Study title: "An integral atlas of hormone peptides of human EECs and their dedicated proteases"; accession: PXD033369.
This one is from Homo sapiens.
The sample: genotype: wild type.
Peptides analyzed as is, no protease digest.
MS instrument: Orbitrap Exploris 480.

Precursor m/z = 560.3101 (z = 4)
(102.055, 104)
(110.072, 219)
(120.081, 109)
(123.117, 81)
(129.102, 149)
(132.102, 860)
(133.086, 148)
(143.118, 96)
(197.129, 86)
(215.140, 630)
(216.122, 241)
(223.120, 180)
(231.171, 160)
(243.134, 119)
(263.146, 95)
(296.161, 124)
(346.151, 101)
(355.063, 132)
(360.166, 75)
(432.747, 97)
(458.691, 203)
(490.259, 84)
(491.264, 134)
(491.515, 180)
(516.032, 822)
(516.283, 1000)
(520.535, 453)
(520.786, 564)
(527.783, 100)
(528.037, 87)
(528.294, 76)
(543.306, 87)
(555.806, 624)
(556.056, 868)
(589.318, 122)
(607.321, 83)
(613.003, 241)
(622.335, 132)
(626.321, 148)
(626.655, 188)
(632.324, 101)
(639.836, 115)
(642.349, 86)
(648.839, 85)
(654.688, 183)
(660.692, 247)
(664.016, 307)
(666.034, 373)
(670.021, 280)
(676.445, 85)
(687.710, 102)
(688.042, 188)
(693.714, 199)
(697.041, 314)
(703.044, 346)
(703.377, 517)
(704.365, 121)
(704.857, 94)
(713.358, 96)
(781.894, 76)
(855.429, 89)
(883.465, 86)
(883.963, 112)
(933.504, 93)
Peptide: EIAHRFKDLGEEHFKGLVL 99%
Chemical formula: C103H160N28O28
Precursor mass error: +7.0 ppm
Bond coverage: 10 of 18
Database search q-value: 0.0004
Observed mass: 2237.211 Da
Residues whose order the peaks leave open: E1-I2, H4-L9, G10-E11, K15-G16
Fragment ions:
* 102.055 = a1
* 110.072 = immonium H
* 120.081 = immonium F
* 132.102 = y1
* 215.140 = a2
* 231.171 = y2
* 243.134 = b2
* 296.161 = b3-H2O
* 432.747 = b7-H2O++
* 490.259 = b8-H2O++
* 527.783 = y9-NH3++
* 555.806 = b9++
* 556.056 = p-NH3++++
* 589.318 = b5-H2O
* 632.324 = b16+++
* 639.836 = b11-H2O++
* 642.349 = y16+++
* 648.839 = b11++
* 666.034 = y17+++
* 670.021 = b17+++
* 676.445 = y6
* 703.044 = b18+++
* 703.377 = b18+++ 13C
* 704.365 = b12-H2O++
* 704.857 = b12-NH3++
* 713.358 = b12++
* 781.894 = b13++
* 855.429 = b14++